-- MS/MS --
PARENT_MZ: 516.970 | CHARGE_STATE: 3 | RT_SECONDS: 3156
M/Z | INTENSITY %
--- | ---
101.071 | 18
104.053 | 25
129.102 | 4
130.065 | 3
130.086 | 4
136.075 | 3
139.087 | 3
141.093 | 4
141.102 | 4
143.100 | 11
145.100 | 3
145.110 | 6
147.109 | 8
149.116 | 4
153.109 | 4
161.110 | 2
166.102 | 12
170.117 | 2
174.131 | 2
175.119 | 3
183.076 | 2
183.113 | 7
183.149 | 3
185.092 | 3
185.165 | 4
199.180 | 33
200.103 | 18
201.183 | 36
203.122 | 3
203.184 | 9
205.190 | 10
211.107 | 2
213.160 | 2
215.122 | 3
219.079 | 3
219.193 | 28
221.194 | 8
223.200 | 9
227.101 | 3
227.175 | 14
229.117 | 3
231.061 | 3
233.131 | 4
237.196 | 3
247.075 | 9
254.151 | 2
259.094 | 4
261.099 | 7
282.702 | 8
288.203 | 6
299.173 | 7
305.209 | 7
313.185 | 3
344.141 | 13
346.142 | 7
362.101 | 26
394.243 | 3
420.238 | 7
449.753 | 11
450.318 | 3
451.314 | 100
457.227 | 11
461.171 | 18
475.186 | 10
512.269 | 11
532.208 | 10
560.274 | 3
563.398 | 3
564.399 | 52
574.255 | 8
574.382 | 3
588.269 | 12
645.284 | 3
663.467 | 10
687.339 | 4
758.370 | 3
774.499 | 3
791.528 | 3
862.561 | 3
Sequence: LIDDMVAQVLK(itraq8) (99%)
Modifications: an iTRAQ 8-plex tag on K11
Calculated monoisotopic mass: 1547.8900 Da
Bond coverage: 8 of 10
Labelled peaks:
- 451.314: y1
- 564.399: y2
- 199.180: a2
- 362.101: int(DDM)
- 104.053: immonium M
- 101.071: immonium Q
- 461.171: int(DDMV)
- 227.175: b2
- 344.141: int(IDD)
- 588.269: b5
- 457.227: b4
- 475.186: int(IDDM)
- 663.467: y3
- 282.702: y2++
- 299.173: int(VAQ)
- 305.209: tag ion
- 346.142: int(DMV)
- 687.339: b6
- 774.499: y4-NH3
- 862.561: y5
- 791.528: y4
- 758.370: b7
- 560.274: a5

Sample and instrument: Digestion protease: trypsin. The experiment used Q Exactive as its mass spectrometer.